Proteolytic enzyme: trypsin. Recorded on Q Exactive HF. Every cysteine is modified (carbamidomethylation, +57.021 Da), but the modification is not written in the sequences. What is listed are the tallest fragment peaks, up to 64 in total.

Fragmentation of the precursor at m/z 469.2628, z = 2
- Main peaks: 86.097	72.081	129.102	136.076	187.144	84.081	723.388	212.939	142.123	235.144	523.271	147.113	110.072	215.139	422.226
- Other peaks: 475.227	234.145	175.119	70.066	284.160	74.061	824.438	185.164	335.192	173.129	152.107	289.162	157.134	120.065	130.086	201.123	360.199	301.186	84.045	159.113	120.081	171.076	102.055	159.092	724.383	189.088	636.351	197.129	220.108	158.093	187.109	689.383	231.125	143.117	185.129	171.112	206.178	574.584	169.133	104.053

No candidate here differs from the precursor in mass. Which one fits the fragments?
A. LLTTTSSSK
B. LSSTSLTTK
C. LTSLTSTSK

Option: C; peptide: LTSLTSTSK.

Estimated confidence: 99%
Marked peaks:
147.113,y(1)
234.145,y(2)
335.192,y(3)
422.226,y(4)
523.271,y(5)
636.351,y(6)
723.388,y(7)
824.438,y(8)
215.139,b(2)
129.102,y(1)-H2O
130.086,y(1)-NH3
197.129,b(2)-H2O
284.160,b(3)-H2O
187.144,a(2)
171.076,internal TS-H2O
173.129,internal SL-CO
189.088,internal TS
201.123,internal SL
74.061,T immonium
84.081,K-NH3 immonium
86.097,L/I immonium